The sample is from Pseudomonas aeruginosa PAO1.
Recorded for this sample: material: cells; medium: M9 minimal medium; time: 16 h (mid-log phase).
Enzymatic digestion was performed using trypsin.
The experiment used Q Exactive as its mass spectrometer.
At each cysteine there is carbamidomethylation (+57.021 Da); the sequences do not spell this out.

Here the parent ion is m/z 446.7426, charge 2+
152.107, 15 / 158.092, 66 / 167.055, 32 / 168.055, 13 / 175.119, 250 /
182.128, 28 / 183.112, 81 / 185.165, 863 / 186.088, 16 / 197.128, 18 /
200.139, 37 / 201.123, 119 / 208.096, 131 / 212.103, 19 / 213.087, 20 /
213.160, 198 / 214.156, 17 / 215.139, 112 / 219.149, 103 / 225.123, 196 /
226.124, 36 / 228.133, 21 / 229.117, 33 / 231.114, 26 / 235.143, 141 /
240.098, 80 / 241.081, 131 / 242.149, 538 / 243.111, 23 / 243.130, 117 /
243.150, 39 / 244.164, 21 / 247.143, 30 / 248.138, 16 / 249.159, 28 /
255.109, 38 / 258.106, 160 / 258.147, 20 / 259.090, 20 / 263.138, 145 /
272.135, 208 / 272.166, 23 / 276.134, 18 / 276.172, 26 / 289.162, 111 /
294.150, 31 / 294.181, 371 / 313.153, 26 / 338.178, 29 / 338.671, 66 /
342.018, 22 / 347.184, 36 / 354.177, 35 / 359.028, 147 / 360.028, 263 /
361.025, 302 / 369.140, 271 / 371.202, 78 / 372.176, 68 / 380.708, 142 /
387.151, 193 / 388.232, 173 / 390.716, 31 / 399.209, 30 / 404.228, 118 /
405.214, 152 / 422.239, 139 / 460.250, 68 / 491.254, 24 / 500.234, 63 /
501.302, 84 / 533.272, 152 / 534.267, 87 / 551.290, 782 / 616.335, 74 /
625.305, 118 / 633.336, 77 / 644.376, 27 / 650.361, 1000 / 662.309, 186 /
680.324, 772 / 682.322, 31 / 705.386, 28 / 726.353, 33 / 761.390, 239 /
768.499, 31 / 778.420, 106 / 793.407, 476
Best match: VLEEQFK, 0.99
Modifications: none
Calculated mass: 891.4702 Da
Precursor error: +0.5 ppm
Share of listed intensity explained: 35%
Bonds covered: 4 of 6
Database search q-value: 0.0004
Protein: C4-dicarboxylate-binding periplasmic protein DctP (dctP, Q9HU18)
Residues: 175-181
Species: Pseudomonas aeruginosa
Observed mass: 891.471 Da
Residues whose order the peaks leave open: F6-K7
Interpreted peaks:
ion	m/z
a2	185.165
y5	680.324
y6	793.407
y2	294.181
EEQ-H2O internal	369.140
b2	213.160
EEQ internal	387.151
y5-H2O	662.309
y4-H2O	533.272
y3-NH3	405.214
y3	422.239
y3-H2O	404.228
LEE internal	372.176
LEEQ internal	500.234
y2-H2O	276.172
Looks chimeric with: LQVYVNR, charge 2, m/z 446.26; its peaks: y1 175.119, b2 242.149, y2 289.162, y3 388.232, y4 551.290, y5 650.361, y6 778.420